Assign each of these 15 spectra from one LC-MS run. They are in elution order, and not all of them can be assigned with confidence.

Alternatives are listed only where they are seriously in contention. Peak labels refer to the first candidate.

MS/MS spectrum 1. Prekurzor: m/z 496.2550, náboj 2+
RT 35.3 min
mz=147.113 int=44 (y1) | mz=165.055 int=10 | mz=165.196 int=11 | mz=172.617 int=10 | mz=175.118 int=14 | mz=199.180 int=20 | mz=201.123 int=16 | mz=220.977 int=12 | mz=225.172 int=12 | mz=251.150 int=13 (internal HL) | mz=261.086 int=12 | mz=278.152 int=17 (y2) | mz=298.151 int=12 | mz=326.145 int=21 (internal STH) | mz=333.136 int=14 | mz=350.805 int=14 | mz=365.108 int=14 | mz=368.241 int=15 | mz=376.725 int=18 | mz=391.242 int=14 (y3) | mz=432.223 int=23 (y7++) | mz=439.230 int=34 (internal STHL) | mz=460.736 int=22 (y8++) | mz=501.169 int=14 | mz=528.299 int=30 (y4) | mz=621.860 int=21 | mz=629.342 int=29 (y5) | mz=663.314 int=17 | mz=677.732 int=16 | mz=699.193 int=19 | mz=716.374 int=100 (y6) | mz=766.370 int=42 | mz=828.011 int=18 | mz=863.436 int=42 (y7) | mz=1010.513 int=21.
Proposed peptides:
* AGFSTHLMK (0.99)

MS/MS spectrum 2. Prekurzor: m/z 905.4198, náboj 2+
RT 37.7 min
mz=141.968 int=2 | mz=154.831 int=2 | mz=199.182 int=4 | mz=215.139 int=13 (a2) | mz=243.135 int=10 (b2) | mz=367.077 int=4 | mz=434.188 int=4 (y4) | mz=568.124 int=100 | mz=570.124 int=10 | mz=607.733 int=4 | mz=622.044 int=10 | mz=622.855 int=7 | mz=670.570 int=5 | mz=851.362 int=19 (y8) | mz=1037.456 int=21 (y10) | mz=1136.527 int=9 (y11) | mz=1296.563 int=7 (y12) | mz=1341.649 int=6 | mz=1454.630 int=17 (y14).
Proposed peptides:
* EILGTC[+57.0215]VSVGC[+57.0215]TVDGKD (0.90)

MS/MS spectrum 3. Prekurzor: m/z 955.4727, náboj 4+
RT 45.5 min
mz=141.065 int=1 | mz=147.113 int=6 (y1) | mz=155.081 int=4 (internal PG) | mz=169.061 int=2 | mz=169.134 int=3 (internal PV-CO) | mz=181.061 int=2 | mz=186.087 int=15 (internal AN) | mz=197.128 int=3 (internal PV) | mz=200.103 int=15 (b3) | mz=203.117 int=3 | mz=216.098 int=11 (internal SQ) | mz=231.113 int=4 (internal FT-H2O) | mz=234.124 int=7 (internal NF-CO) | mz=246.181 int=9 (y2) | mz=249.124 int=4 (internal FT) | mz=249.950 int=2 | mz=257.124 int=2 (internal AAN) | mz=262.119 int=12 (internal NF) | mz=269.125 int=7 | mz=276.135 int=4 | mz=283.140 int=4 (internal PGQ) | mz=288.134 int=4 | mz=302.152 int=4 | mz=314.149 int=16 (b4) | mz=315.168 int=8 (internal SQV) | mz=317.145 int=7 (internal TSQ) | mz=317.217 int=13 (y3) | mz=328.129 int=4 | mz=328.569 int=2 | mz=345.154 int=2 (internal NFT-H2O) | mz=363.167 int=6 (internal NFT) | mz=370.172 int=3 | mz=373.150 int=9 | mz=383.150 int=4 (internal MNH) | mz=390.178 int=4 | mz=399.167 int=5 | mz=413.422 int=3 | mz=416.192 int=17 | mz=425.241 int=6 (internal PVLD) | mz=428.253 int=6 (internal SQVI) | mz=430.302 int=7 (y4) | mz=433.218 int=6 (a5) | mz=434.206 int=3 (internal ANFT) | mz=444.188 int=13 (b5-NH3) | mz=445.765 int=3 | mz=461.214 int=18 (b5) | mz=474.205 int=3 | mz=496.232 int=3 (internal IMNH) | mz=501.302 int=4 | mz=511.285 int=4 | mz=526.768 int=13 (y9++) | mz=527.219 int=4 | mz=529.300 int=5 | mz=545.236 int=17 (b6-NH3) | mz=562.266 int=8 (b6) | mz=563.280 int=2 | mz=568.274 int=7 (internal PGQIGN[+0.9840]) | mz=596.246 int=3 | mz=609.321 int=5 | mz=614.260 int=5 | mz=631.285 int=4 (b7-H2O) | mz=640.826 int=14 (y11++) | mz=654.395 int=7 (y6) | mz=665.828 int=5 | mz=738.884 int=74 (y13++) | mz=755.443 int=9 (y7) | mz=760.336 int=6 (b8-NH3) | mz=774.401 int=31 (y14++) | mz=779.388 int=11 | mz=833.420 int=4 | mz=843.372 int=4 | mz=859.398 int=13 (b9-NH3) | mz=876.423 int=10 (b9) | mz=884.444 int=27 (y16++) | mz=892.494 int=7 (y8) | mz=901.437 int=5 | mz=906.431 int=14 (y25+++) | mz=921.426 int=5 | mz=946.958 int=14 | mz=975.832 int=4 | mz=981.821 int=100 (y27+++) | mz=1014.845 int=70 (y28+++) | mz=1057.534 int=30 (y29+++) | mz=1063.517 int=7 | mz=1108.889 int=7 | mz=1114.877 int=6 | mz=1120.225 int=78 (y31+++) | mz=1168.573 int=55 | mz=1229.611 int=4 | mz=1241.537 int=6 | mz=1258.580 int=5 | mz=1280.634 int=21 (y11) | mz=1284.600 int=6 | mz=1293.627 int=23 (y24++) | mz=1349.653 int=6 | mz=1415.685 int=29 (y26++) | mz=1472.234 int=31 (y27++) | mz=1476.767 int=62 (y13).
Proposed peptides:
* GAANFTSQVIIMNHPGQIGN[+0.9840]GYAPVLDC[+57.0215]HTSHIAVK (0.80)
* GAANFTSQVIIMN[+0.9840]HPGQIGNGYAPVLDC[+57.0215]HTSHIAVK (0.15)
The site of the modification is ambiguous.

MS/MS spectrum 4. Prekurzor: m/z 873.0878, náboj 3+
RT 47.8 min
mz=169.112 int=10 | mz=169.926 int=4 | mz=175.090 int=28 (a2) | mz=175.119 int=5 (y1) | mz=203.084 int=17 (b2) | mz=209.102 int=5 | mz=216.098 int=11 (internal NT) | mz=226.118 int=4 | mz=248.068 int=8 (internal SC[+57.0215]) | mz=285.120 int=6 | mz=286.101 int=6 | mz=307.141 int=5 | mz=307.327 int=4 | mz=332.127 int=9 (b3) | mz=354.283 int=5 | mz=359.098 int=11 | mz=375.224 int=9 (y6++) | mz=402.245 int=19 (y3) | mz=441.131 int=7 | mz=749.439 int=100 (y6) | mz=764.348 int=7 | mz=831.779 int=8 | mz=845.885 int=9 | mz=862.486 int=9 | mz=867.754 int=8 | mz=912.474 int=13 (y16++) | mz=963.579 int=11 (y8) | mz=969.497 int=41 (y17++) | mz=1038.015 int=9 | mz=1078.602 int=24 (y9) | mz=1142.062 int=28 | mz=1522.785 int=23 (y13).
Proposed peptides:
* AMESC[+57.0215]VNTSIEDSLDTLPHIVQR with an M+2 precursor (0.90)

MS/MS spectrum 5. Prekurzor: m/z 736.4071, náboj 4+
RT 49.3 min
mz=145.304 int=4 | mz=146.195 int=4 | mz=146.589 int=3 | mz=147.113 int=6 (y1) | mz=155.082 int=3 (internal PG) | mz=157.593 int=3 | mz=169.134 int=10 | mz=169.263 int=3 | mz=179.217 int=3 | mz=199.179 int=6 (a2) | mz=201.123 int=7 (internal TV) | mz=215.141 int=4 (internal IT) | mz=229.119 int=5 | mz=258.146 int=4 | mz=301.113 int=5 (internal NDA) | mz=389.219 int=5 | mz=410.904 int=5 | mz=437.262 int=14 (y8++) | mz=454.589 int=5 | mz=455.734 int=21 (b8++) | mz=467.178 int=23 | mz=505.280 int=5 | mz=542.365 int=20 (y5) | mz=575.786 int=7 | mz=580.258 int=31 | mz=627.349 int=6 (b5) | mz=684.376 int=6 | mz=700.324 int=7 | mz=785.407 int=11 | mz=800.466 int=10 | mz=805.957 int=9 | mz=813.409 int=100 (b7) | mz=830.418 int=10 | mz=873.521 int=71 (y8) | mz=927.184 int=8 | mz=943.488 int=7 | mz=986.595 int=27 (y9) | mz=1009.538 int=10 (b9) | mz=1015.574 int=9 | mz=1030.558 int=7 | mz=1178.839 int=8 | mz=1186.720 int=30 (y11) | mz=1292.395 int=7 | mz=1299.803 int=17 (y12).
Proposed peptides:
* ILREDGEPVGYNDALITVLPSFPGIKK with an M+1 precursor (0.90)

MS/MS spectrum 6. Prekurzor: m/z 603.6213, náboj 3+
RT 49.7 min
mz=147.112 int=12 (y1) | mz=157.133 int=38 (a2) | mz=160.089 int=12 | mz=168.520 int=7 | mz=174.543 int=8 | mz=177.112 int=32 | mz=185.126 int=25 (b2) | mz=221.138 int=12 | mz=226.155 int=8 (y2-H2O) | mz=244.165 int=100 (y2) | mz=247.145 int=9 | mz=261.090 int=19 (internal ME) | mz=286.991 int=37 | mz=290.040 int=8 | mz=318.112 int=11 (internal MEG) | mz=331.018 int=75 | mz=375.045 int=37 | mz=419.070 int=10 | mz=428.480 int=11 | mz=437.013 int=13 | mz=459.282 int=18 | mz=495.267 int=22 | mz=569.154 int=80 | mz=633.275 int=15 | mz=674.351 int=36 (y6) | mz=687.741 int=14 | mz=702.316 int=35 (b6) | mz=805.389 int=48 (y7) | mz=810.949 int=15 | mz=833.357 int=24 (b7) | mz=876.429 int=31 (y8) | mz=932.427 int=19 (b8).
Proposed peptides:
* AIEQMEMVAMMEGIPK with an M+1 precursor (0.99)

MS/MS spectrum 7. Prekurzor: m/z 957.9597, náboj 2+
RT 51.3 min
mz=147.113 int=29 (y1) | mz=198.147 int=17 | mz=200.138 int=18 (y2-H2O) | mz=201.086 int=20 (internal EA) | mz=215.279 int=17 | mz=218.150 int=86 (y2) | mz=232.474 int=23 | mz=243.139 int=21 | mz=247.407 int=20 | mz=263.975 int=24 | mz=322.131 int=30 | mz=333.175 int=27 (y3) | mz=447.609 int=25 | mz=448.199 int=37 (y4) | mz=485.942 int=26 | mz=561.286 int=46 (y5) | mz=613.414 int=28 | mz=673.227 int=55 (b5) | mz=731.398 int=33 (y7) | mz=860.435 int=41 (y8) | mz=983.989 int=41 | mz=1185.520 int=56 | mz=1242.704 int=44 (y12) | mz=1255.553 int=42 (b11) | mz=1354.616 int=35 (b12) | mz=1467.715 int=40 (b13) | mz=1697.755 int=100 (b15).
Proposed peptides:
* C[+39.9949]REEDLGLVEAVLDDAK (0.70)
* none of these (0.30)

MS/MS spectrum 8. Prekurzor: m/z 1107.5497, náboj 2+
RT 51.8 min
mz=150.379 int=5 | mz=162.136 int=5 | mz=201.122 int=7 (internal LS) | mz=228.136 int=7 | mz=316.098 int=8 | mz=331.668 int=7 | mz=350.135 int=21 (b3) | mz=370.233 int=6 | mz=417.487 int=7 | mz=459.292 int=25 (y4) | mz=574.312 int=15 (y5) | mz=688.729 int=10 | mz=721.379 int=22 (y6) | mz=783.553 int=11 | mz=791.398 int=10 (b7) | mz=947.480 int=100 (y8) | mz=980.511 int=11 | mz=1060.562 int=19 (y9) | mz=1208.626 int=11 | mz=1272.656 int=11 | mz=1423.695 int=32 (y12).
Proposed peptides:
* AYDLTNLSEFLPEFN[+0.9840]ALQK (0.90)

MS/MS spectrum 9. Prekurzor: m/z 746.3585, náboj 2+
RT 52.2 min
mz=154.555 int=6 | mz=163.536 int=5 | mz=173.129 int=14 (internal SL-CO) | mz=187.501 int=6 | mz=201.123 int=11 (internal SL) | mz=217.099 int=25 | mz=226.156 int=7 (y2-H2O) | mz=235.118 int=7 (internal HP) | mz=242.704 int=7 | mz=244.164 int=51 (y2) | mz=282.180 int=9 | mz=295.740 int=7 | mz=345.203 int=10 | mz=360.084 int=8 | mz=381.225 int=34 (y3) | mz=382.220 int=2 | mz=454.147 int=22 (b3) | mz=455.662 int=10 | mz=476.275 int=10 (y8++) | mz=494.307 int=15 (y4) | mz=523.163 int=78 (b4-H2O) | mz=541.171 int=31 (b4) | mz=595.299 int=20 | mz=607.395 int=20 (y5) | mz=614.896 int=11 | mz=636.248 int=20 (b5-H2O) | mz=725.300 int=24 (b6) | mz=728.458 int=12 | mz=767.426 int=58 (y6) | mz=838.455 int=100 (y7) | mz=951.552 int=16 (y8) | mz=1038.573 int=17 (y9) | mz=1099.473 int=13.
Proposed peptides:
* C[+39.9949]YFSLAC[+57.0215]LLHPK (0.70)
* none of these (0.30)

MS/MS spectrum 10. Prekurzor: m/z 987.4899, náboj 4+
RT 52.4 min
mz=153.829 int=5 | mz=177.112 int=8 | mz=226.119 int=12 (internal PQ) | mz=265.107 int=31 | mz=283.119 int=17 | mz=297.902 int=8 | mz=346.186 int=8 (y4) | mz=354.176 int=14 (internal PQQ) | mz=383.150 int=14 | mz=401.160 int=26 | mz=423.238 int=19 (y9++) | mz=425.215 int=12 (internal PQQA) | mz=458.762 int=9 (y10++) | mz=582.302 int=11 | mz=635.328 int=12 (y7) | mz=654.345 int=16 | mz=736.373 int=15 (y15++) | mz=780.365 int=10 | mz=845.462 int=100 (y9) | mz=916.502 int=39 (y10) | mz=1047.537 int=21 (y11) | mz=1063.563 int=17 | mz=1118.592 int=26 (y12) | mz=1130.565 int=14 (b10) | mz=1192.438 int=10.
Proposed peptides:
* VDKETLEMLASLGMSDTPGISAVEPQQAMAPIAAFGGGR with an M+1 precursor (0.60)
* none of these (0.40)

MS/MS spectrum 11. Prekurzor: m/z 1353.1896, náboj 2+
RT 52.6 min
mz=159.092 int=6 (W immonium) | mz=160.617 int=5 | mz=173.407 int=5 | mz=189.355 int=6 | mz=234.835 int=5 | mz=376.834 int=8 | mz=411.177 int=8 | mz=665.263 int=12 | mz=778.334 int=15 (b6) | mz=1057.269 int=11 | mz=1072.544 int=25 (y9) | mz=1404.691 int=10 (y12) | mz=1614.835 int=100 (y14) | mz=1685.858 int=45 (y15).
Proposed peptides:
* SDEFWLIQAPLGQFPEIEENTLK with an M+1 precursor (0.90)

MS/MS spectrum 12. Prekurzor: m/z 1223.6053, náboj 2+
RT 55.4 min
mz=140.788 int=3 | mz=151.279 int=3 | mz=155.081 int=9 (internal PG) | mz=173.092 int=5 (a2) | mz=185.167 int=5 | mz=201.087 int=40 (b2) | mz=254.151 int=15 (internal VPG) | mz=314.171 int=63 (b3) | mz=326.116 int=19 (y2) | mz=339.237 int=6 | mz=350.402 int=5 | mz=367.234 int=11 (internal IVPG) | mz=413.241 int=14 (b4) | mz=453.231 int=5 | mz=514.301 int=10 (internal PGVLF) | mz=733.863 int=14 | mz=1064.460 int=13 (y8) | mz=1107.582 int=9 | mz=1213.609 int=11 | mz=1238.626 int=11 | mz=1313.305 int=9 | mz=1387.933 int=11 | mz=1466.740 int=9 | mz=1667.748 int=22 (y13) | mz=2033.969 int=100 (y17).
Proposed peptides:
* AEIVPGVLFIDEVHMLDIEC[+57.0215]F (0.90)

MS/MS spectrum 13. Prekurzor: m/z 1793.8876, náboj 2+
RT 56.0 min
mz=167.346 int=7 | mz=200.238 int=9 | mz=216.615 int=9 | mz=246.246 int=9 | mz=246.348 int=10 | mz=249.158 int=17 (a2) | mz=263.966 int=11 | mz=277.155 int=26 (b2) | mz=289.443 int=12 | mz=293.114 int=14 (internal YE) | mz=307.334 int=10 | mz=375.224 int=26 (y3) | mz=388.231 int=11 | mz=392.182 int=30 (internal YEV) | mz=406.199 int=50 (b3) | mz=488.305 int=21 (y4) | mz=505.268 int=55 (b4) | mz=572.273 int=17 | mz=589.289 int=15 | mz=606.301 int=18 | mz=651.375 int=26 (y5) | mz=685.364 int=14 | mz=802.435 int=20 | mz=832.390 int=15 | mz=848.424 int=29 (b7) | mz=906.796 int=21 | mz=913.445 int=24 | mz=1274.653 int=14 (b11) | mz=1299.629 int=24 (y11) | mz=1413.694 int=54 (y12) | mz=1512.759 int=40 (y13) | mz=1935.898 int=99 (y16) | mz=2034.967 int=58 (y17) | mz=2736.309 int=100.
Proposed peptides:
* LYEVIETPTDIYLVMEYVNSGELFDYIVEK with an M+2 precursor (0.90)

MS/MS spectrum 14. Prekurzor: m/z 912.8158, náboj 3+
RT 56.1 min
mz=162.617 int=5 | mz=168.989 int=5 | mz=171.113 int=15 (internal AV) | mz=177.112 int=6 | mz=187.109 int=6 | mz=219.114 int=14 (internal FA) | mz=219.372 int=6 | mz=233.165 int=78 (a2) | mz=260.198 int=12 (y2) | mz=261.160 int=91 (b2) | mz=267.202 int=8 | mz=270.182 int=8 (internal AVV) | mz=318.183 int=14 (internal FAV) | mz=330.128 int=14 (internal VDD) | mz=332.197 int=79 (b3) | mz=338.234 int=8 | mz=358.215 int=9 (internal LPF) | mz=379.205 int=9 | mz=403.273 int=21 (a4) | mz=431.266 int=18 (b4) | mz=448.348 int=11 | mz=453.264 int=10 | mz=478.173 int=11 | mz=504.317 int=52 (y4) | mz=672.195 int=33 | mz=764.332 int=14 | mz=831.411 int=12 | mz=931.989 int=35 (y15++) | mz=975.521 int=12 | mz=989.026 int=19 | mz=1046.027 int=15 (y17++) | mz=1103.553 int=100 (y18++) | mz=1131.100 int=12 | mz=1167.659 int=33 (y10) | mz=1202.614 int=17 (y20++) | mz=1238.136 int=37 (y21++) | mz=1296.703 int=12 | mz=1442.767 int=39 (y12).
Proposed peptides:
* LFAVVDDIFC[+57.0215]LFQGHIENLPFLK with an M+1 precursor (0.90)

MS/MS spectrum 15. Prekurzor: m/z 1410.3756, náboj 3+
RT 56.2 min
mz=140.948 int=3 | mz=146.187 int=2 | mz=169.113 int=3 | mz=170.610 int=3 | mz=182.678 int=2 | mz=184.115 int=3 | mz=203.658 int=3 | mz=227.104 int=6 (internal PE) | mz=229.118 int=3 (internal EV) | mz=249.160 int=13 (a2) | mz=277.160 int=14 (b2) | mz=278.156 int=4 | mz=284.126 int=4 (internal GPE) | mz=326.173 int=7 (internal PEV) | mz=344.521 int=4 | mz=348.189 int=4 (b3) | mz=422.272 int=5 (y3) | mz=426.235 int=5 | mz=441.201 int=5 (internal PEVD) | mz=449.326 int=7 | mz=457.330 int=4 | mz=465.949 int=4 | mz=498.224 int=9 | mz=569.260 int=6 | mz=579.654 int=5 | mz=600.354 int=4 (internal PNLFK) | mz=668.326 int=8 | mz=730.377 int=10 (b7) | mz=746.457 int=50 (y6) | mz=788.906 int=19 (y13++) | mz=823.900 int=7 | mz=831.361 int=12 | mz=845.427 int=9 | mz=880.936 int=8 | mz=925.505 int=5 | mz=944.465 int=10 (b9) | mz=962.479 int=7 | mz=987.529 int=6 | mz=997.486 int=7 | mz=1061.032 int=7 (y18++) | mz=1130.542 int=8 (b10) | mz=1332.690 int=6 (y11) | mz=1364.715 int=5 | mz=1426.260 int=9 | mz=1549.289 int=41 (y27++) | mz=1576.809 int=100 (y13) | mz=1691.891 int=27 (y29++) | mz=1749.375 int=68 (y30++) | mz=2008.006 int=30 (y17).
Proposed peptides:
* LYAGPEVDVWSC[+57.0215]GVILYALLC[+57.0215]GTLPFDDENIPNLFKK with an M+2 precursor (0.90)

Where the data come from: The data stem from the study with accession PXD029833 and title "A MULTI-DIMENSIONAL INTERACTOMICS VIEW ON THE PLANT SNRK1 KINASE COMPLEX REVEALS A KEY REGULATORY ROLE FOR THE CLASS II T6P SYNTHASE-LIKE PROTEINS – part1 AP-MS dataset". The biological material was derived from Arabidopsis thaliana. The study maps the protein interaction landscape of the plant SnRK1 kinase complex in Arabidopsis. This part holds affinity purification–mass spectrometry runs of GSrhino-tagged SnRK1 subunits and interactors, expressed in cell cultures or seedlings, with some experiments using DSP cross-linking or digitonin. Digestion was done with trypsin.